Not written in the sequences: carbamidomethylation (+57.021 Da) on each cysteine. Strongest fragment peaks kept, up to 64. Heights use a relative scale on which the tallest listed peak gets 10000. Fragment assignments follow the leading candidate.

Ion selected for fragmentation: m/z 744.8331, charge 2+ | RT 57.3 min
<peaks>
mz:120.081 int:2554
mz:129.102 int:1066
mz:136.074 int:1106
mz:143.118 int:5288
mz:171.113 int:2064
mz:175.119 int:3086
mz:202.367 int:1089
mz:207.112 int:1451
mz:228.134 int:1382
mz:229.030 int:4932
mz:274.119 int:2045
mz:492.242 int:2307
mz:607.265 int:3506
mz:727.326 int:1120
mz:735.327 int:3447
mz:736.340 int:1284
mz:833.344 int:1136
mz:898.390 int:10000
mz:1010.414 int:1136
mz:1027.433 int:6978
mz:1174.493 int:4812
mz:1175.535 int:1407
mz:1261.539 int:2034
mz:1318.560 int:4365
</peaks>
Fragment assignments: {"y1 +R": 175.119, "y4 +TTD": 492.242, "y5 +D": 607.265, "y6 +Q": 735.327, "y7 +Y": 898.390, "y8 +E": 1027.433, "y9 +F": 1174.493, "y10 +S": 1261.539, "y11 +G": 1318.560, "b2 +GL": 171.113, "b3 +G": 228.134, "y8-NH3": 1010.414, "a2": 143.118, "Imm-F": 120.081, "Imm-Y": 136.074}
Best hit: GLGSFEYQDTTDR [99%]
Mods: none | Molecular formula: C63H93N17O25 | Precursor error: -0.8 ppm | Explained intensity: 78% | Bonds covered: 9 of 12 | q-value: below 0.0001 | From protein: Protein bassoon (BSN, Q9UPA5) | Species: Homo sapiens

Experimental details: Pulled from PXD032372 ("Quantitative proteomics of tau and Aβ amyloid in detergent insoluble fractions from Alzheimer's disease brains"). The sample originates from Homo sapiens. Experimental condition: material: frontal cortex; clinical group: Alzheimer's disease. Digestion: trypsin. Peptides were fragmented with HCD and the spectra were recorded on Orbitrap Eclipse.